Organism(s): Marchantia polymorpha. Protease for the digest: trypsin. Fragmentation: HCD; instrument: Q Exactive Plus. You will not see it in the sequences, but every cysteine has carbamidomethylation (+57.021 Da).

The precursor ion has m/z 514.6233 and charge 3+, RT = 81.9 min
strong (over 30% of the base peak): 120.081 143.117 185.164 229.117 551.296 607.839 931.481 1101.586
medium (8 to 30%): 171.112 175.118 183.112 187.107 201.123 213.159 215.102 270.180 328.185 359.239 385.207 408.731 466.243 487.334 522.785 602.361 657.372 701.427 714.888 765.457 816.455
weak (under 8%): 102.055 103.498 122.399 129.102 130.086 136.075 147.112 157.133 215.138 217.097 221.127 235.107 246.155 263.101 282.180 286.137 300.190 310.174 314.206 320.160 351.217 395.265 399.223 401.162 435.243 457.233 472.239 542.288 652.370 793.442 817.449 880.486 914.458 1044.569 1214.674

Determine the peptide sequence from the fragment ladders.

The precursor's neutral mass is 1540.848 Da, given m/z 514.6233 and charge 3+.

y ladder (C-terminus first), start = water + proton (19.018):
y1 175.118: +156.100 = R
y2 246.155: +71.037 = A
y3 359.239: +113.084 = L/I
y4 487.334: +128.095 = K
y5 602.361: +115.027 = D
y6 701.427: +99.066 = V
y7 816.455: +115.028 = D
y8 931.481: +115.026 = D
y9 1044.569: +113.088 = L/I
y10 1101.586: +57.017 = G
y11 1214.674: +113.088 = L/I
The whole peptide (MH+) lies 327.18 above the last y ion, matching a stretch that the mass alone does not identify

b-ion series, N-terminus onward, starting at 1.007 (a proton):
b2 229.117: +228.110 = a gap that may be D + L/I, or E + V, or M + P (this step gives no order)
b3 328.185: +99.068 = V

That gives <228.110>VLGLDDVDKLAR; these steps do not settle the rest. Mass does not tell L from I, so L stands for either.

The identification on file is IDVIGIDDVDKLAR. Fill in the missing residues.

The gap of 228.110 is ID, calculated 228.111.
Total: 1540.846 Da calculated, 1540.848 Da from the precursor.

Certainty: 0.99
Labelled peaks:
y1	175.118
y2	246.155
y3	359.239
y4	487.334
y5	602.361
y6	701.427
y6^2+	351.217
y7	816.455
y7^2+	408.731
y8	931.481
y8^2+	466.243
y9	1044.569
y9^2+	522.785
y10	1101.586
y10^2+	551.296
y11	1214.674
y11^2+	607.839
y12^2+	657.372
y13^2+	714.888
b2	229.117
b3	328.185
y8-NH3	914.458
y10-H2O^2+	542.288
b3-H2O	310.174
a2	201.123
a3	300.190
int IG-CO	143.117
int IG	171.112
int VI-CO	185.164
int DV-CO	187.107
int VI	213.159
int DV	215.102
int VIG	270.180
int GID	286.137
int DVIG	385.207
int IGID	399.223
int GIDD	401.162